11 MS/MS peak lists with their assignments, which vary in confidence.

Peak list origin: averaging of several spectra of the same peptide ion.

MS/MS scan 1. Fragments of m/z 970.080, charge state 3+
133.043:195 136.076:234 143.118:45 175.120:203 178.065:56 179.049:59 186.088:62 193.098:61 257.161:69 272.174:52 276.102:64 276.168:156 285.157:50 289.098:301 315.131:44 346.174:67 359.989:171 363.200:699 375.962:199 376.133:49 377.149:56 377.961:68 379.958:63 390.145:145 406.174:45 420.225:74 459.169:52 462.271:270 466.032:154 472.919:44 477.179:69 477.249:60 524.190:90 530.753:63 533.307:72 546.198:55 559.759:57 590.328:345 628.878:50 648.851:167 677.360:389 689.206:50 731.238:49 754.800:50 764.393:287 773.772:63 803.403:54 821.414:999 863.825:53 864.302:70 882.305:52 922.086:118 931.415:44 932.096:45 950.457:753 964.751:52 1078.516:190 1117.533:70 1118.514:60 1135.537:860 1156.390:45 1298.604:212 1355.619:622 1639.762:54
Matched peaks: 175.120 = y1, 276.168 = y2, 363.200 = y3, 462.271 = y4, 533.307 = y5, 590.328 = y6, 677.360 = y7, 764.393 = y8, 821.414 = y9, 950.457 = y10, 1078.516 = y11, 1135.537 = y12, 1298.604 = y13, 1355.619 = y14, 1639.762 = y18, 289.098 = b2, 390.145 = b3, 477.179 = b4, 882.305 = b8, 1156.390 = b11, 346.174 = y3-NH3, 803.403 = y9-H2O, 530.753 = y11-H2O^2, 1117.533 = y12-H2O, 1118.514 = y12-NH3, 559.759 = y12-NH3^2, 459.169 = b4-H2O, 546.198 = b5-H2O, 864.302 = b8-H2O, 133.043 = a1, 186.088 = internal GQ, 285.157 = internal GIGG, 315.131 = internal GQE, 376.133 = internal C[Carbamidomethyl]GTG, 406.174 = internal GYGQ, 136.076 = Imm-Y
Proposed sequence: C[Carbamidomethyl]QTSSC[Carbamidomethyl]GTGC[Carbamidomethyl]GIGGGIGYGQEGSSGAVSTR, confident
Bonds covered: 20 of 29
Order not shown by the fragments: C1-Q2, S5-T8, G9-G11, G13-I16

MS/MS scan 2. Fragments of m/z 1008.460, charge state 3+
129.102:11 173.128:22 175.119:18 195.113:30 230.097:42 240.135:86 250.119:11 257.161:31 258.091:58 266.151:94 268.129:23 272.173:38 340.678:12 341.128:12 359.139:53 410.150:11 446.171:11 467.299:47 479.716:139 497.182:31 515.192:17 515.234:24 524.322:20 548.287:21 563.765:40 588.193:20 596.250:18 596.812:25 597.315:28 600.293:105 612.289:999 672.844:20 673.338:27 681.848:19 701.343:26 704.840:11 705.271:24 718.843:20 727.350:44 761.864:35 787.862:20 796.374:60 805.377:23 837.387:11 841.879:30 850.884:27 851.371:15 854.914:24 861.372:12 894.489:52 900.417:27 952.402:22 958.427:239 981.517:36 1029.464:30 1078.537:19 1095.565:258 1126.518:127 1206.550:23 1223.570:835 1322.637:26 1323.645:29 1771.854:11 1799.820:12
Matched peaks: 175.119 = y1, 272.173 = y2, 600.293 = y5, 701.343 = y6, 861.372 = y7, 958.427 = y8, 479.716 = y8^2, 1029.464 = y9, 515.234 = y9^2, 1126.518 = y10, 563.765 = y10^2, 1223.570 = y11, 612.289 = y11^2, 1322.637 = y12, 851.371 = b15^2, 1206.550 = y11-NH3, 240.135 = b2-H2O, 1078.537 = b10-H2O, 718.843 = b13-H2O^2, 195.113 = internal PP, 230.097 = internal PC[Carbamidomethyl]-CO, 258.091 = internal PC[Carbamidomethyl], 266.151 = internal PPA, 341.128 = internal PC[Carbamidomethyl]T-H2O, 359.139 = internal PC[Carbamidomethyl]T, 446.171 = internal PC[Carbamidomethyl]TS, 705.271 = internal PC[Carbamidomethyl]TSC[Carbamidomethyl]V, 1323.645 = y12+i
Proposed sequence: [Acetyl]-SKPIGPC[Carbamidomethyl]LSNPC[Carbamidomethyl]TSC[Carbamidomethyl]VPPAPC[Carbamidomethyl]TPC[Carbamidomethyl]APR, probable
Bonds covered: 10 of 26
Order not shown by the fragments: S1-C15, P23-A25

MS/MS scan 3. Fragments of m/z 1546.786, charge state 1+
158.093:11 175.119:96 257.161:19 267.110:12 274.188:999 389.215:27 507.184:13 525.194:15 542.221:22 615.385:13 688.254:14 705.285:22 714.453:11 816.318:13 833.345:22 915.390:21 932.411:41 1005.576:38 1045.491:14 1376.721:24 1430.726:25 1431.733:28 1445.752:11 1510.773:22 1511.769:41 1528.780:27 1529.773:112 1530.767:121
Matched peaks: 175.119 = y1, 274.188 = y2, 389.215 = y3, 615.385 = y5, 714.453 = y6, 1005.576 = y8, 1376.721 = y11, 542.221 = b4, 705.285 = b5, 833.345 = b6, 932.411 = b7, 1045.491 = b8, 816.318 = b6-NH3, 915.390 = b7-NH3, 1528.780 = parent-H2O, 1529.773 = parent-NH3, 1530.767 = parent-NH3+i
Proposed sequence: [Acetyl]-QNQEYQVLLDVR, confident
Bonds covered: 9 of 11
Order not shown by the fragments: N2-E4

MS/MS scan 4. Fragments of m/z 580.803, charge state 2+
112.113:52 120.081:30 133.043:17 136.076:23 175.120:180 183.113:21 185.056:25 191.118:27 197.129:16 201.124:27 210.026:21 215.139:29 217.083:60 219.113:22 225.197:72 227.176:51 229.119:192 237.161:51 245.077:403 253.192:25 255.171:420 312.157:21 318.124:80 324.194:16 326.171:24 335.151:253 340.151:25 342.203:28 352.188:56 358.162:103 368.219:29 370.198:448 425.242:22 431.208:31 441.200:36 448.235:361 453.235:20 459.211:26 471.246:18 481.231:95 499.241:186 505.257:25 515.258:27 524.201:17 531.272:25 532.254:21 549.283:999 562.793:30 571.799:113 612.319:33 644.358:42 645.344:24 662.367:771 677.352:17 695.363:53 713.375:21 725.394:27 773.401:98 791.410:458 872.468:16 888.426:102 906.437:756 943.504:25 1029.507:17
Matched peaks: 175.120 = y1, 335.151 = y2, 448.235 = y3, 549.283 = y4, 662.367 = y5, 791.410 = y6, 906.437 = y7, 255.171 = b2, 370.198 = b3, 499.241 = b4, 612.319 = b5, 713.375 = b6, 318.124 = y2-NH3, 431.208 = y3-NH3, 531.272 = y4-H2O, 532.254 = y4-NH3, 644.358 = y5-H2O, 645.344 = y5-NH3, 773.401 = y6-H2O, 888.426 = y7-H2O, 237.161 = b2-H2O, 352.188 = b3-H2O, 481.231 = b4-H2O, 695.363 = b6-H2O, 227.176 = a2, 342.203 = a3, 471.246 = a4, 571.799 = parent-H2O^2, 197.129 = internal LT-H2O, 201.124 = internal LD-CO, 215.139 = internal LT, 217.083 = internal DE-CO, 229.119 = internal LD, 245.077 = internal DE, 340.151 = internal LDE-H2O, 358.162 = internal LDE, 459.211 = internal DELT, 133.043 = Imm-C(cam)
Proposed sequence: [Acetyl]-VLDELTLC[Carbamidomethyl]R, possible or [Acetyl]-VLDEITLC[Carbamidomethyl]R, possible

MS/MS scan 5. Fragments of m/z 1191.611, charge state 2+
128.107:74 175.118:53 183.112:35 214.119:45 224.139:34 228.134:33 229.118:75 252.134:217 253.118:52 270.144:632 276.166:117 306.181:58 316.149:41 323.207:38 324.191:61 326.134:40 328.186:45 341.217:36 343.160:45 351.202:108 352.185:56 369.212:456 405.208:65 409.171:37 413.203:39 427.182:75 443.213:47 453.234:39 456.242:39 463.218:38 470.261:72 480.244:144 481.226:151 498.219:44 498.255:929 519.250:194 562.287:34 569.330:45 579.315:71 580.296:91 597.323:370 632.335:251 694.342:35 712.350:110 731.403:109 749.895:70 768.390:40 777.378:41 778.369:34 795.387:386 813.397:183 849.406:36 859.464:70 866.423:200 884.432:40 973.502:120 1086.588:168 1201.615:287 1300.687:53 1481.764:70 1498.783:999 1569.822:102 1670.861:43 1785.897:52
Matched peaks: 175.118 = y1, 276.166 = y2, 405.208 = y3, 519.250 = y4, 632.335 = y5, 731.403 = y6, 859.464 = y7, 973.502 = y8, 1086.588 = y9, 1201.615 = y10, 1300.687 = y11, 1498.783 = y13, 749.895 = y13^2, 1569.822 = y14, 1670.861 = y15, 1785.897 = y16, 270.144 = b2, 369.212 = b3, 498.255 = b4, 597.323 = b5, 712.350 = b6, 813.397 = b7, 884.432 = b8, 1481.764 = y13-NH3, 252.134 = b2-H2O, 253.118 = b2-NH3, 351.202 = b3-H2O, 352.185 = b3-NH3, 480.244 = b4-H2O, 481.226 = b4-NH3, 579.315 = b5-H2O, 580.296 = b5-NH3, 694.342 = b6-H2O, 795.387 = b7-H2O, 866.423 = b8-H2O, 128.107 = a1, 341.217 = a3, 470.261 = a4, 569.330 = a5, 214.119 = internal NV, 228.134 = internal LN, 229.118 = internal VE, 316.149 = internal VDT, 328.186 = internal VEV, 343.160 = internal NVE, 413.203 = internal PTVD, 443.213 = internal VEVD, 456.242 = internal VLNE
Proposed sequence: [Acetyl]-LNVEVDTAPTVDLNQVLNETR, confident
Bonds covered: 18 of 20
Order not shown by the fragments: L1-N2, P9-T10

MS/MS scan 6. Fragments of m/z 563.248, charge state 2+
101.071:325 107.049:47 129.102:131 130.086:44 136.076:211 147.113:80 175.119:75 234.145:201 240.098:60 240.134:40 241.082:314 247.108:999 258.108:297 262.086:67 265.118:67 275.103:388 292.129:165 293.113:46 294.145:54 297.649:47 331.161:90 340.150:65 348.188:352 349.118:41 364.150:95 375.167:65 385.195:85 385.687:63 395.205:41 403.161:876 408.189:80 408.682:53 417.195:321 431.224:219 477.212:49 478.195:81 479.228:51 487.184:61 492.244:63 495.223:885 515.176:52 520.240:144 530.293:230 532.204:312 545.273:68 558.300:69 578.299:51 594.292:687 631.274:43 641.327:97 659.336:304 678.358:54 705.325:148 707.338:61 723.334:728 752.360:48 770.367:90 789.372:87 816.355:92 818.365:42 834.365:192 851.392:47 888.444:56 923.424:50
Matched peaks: 147.113 = y1, 234.145 = y2, 348.188 = y3, 495.223 = y4, 594.292 = y5, 297.649 = y5^2, 723.334 = y6, 851.392 = y7, 275.103 = b2, 403.161 = b3, 532.204 = b4, 631.274 = b5, 129.102 = y1-H2O, 130.086 = y1-NH3, 331.161 = y3-NH3, 431.224 = y4-CH4SO, 477.212 = y4-H2O, 478.195 = y4-NH3, 530.293 = y5-CH4SO, 659.336 = y6-CH4SO, 705.325 = y6-H2O, 834.365 = y7-NH3, 417.195 = y7-H2O^2, 515.176 = b4-NH3, 247.108 = a2, 375.167 = a3, 240.098 = internal QE-H2O, 258.108 = internal QE, 262.086 = internal M[Oxidation]N, 292.129 = internal YQ, 349.118 = internal M[Oxidation]NS, 520.240 = internal YQEV, 101.071 = Imm-Q, 136.076 = Imm-Y
Proposed sequence: E[Glu->pyro-Glu]YQEVM[Oxidation]NSK, confident
Bonds covered: 7 of 8
Order not shown by the fragments: E1-Y2

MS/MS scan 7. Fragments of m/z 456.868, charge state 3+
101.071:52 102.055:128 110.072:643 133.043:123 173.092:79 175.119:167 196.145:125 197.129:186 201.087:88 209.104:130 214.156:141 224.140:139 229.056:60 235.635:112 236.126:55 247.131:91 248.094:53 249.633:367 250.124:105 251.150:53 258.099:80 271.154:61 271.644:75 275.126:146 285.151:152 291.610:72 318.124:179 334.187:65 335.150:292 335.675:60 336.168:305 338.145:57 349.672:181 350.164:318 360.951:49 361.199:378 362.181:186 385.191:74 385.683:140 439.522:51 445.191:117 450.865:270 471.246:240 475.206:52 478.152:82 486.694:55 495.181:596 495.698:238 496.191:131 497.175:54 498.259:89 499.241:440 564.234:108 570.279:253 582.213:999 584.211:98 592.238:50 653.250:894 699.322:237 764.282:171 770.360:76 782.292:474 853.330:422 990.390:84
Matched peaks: 175.119 = y1, 335.150 = y2, 495.181 = y3, 248.094 = y3^2, 582.213 = y4, 291.610 = y4^2, 653.250 = y5, 782.292 = y6, 853.330 = y7, 990.390 = y8, 495.698 = y8^2, 564.234 = y9^2, 318.124 = y2-NH3, 478.152 = y3-NH3, 764.282 = y6-H2O, 486.694 = y8-H2O^2, 224.140 = b2-H2O, 361.199 = b3-H2O, 362.181 = b3-NH3, 498.259 = b4-H2O, 499.241 = b4-NH3, 249.633 = b4-H2O^2, 250.124 = b4-NH3^2, 570.279 = b5-NH3, 285.151 = b5-H2O^2, 699.322 = b6-NH3, 349.672 = b6-H2O^2, 350.164 = b6-NH3^2, 770.360 = b7-NH3, 385.191 = b7-H2O^2, 385.683 = b7-NH3^2, 101.071 = a1, 214.156 = a2, 450.865 = parent-H2O^3, 173.092 = internal AE-CO, 201.087 = internal AE, 209.104 = internal HA, 247.131 = internal HH-CO, 251.150 = internal LH, 275.126 = internal HH, 338.145 = internal HAE, 475.206 = internal HHAE, 102.055 = Imm-E, 110.072 = Imm-H, 133.043 = Imm-C(cam), 496.191 = y8^2+i
Proposed sequence: QLHHAEASC[Carbamidomethyl]C[Carbamidomethyl]R, confident
Bonds covered: 9 of 10
Order not shown by the fragments: Q1-L2

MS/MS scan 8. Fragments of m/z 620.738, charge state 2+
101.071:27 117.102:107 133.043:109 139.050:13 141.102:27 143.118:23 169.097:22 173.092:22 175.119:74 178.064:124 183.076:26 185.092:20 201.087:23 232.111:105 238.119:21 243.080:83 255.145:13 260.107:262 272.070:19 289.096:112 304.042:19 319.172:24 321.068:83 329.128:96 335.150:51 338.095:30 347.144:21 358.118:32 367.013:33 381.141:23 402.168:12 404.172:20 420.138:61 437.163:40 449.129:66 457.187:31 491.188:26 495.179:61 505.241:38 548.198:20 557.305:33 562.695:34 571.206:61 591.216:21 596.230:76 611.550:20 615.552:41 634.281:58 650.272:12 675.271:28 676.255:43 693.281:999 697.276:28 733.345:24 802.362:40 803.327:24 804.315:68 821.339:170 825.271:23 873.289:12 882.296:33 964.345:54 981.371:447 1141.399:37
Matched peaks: 175.119 = y1, 335.150 = y2, 495.179 = y3, 596.230 = y4, 693.281 = y5, 347.144 = y5^2, 821.339 = y6, 981.371 = y7, 491.188 = y7^2, 1141.399 = y8, 571.206 = y8^2, 260.107 = b2, 420.138 = b3, 548.198 = b4, 675.271 = y5-H2O, 676.255 = y5-NH3, 803.327 = y6-H2O, 804.315 = y6-NH3, 402.168 = y6-H2O^2, 964.345 = y7-NH3, 562.695 = y8-NH3^2, 232.111 = a2, 289.096 = internal C[Carbamidomethyl]Q, 321.068 = internal C[Carbamidomethyl]C[Carbamidomethyl], 449.129 = internal C[Carbamidomethyl]C[Carbamidomethyl]Q, 101.071 = Imm-Q, 133.043 = Imm-C(cam)
Proposed sequence: VC[Carbamidomethyl]C[Carbamidomethyl]QPTC[Carbamidomethyl]C[Carbamidomethyl]R, confident
Bonds covered: 8 of 8
Order not shown by the fragments: none

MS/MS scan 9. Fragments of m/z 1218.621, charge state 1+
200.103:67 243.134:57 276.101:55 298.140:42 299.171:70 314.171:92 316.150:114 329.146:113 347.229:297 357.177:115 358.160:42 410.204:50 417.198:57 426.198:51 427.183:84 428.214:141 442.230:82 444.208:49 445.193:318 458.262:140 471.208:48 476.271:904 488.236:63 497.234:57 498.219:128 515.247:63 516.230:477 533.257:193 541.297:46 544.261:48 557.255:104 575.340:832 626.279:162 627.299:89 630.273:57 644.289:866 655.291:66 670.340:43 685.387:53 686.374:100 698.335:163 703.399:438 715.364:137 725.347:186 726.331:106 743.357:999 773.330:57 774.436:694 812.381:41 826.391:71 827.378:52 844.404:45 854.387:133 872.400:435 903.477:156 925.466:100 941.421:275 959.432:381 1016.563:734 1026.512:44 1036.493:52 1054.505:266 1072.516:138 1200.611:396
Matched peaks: 347.229 = y3, 476.271 = y4, 575.340 = y5, 703.399 = y6, 774.436 = y7, 903.477 = y8, 1016.563 = y9, 316.150 = b3, 445.193 = b4, 516.230 = b5, 644.289 = b6, 743.357 = b7, 872.400 = b8, 959.432 = b9, 1072.516 = b10, 458.262 = y4-H2O, 685.387 = y6-H2O, 686.374 = y6-NH3, 498.219 = b5-H2O, 626.279 = b6-H2O, 725.347 = b7-H2O, 726.331 = b7-NH3, 854.387 = b8-H2O, 941.421 = b9-H2O, 1054.505 = b10-H2O, 417.198 = a4, 488.236 = a5, 715.364 = a7, 844.404 = a8, 1200.611 = parent-H2O, 200.103 = internal AQ, 243.134 = internal LE, 299.171 = internal AQV, 314.171 = internal LEA, 329.146 = internal EAQ, 357.177 = internal QVE, 358.160 = internal DLE, 428.214 = internal EAQV, 442.230 = internal LEAQ, 444.208 = internal QVES
Proposed sequence: SDLEAQVESLK, confident
Bonds covered: 9 of 10
Order not shown by the fragments: S1-D2

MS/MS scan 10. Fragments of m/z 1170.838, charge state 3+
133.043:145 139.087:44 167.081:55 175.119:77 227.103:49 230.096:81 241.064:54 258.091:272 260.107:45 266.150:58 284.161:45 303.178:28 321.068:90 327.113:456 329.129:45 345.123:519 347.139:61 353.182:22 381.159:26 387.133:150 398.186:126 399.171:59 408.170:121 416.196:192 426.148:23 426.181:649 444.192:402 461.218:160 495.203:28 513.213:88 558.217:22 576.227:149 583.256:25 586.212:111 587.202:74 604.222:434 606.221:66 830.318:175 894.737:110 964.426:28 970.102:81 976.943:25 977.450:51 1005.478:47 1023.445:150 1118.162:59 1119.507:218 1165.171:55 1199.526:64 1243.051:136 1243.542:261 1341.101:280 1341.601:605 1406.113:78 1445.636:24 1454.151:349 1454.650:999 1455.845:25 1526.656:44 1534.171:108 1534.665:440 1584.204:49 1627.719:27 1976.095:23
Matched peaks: 175.119 = y1, 1005.478 = y10, 976.943 = y18^2, 1119.507 = y21^2, 1199.526 = y22^2, 1243.051 = y23^2, 1341.101 = y25^2, 1454.151 = y27^2, 1534.171 = y28^2, 258.091 = b2, 345.123 = b3, 444.192 = b4, 604.222 = b5, 830.318 = b7, 1445.636 = y27-NH3^2, 327.113 = b3-H2O, 426.181 = b4-H2O, 586.212 = b5-H2O, 133.043 = a1, 230.096 = a2, 416.196 = a4, 576.227 = a5, 1165.171 = parent-NH3^3, 227.103 = internal PE, 260.107 = internal VC[Carbamidomethyl], 266.150 = internal PSV-H2O, 284.161 = internal PSV, 329.129 = internal SVC[Carbamidomethyl]-H2O, 347.139 = internal SVC[Carbamidomethyl], 387.133 = internal C[Carbamidomethyl]PE, 977.450 = y18^2+i, 1243.542 = y23^2+i, 1341.601 = y25^2+i, 1454.650 = y27^2+i
Proposed sequence: C[Carbamidomethyl]PSVC[Carbamidomethyl]PEPVSC[Carbamidomethyl]PSTSC[Carbamidomethyl]RPLSC[Carbamidomethyl]SPGSSASAIC[Carbamidomethyl]R, probable
Bonds covered: 11 of 31
Order not shown by the fragments: C1-P2, P6-E7, P8-V9, P12-T14, S15-S22, P23-C31

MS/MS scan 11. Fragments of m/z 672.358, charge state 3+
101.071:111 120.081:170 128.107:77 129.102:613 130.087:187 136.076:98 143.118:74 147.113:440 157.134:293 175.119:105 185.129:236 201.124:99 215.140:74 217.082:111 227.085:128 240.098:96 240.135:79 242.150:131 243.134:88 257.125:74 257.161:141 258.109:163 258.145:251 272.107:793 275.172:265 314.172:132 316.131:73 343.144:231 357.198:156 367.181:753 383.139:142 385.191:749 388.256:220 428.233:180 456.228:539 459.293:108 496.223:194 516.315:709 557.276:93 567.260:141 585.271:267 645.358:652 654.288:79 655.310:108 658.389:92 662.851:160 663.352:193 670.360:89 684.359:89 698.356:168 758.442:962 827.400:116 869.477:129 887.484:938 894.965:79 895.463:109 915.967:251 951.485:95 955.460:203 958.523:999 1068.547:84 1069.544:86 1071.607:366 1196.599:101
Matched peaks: 147.113 = y1, 275.172 = y2, 388.256 = y3, 459.293 = y4, 516.315 = y5, 645.358 = y6, 758.442 = y7, 887.484 = y8, 958.523 = y9, 1071.607 = y10, 894.965 = y16^2, 314.172 = b3, 129.102 = y1-H2O, 130.087 = y1-NH3, 257.161 = y2-H2O, 258.145 = y2-NH3, 869.477 = y8-H2O, 157.134 = internal LA-CO, 185.129 = internal LA, 201.124 = internal LS, 215.140 = internal EL-CO, 240.098 = internal EGA-H2O, 242.150 = internal LQ, 243.134 = internal EL, 258.109 = internal EGA, 101.071 = Imm-Q, 895.463 = y16^2+i
Proposed sequence: [Acetyl]-ALSDARC[Carbamidomethyl]KLAELEGALQK, probable or ALSDARC[Carbamidomethyl]K[Acetyl]LAELEGALQK, unlikely
Bonds covered: 12 of 17
Order not shown by the fragments: A1-L2, D4-K8

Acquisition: Sampled organism(s): Homo sapiens. Fragmentation was carried out by HCD.